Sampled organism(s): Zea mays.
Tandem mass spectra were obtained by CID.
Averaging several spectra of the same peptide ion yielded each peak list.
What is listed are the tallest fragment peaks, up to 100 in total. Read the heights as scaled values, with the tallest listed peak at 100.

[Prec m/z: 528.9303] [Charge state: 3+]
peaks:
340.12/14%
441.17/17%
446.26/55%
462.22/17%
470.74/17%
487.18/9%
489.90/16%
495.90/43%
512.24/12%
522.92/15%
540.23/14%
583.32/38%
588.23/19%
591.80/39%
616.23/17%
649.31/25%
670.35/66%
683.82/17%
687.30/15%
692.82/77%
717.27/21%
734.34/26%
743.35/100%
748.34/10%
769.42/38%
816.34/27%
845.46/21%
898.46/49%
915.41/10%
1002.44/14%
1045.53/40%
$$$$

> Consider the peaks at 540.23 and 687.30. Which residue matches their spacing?
With a residue mass of 147.07, phenylalanine (F) matches the gap of 147.07.

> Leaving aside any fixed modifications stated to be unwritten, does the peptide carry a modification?
None to report.

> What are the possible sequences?
VTSDHFEVSHSALR, 99%

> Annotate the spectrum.
340.12 int SDH | 441.17 int TSDH | 446.26 y4 | 462.22 y12+++ | 487.18 int SDHF | 495.90 y13+++ | 512.24 a5 | 522.92 prec-H2O+++ | 540.23 b5 | 583.32 y5 | 591.80 y10++ | 670.35 y6 | 683.82 y12-H2O++ | 687.30 b6 | 692.82 y12++ | 734.34 y13-H2O++ | 743.35 y13++ | 769.42 y7 | 816.34 b7 | 898.46 y8 | 915.41 b8 | 1002.44 b9 | 1045.53 y9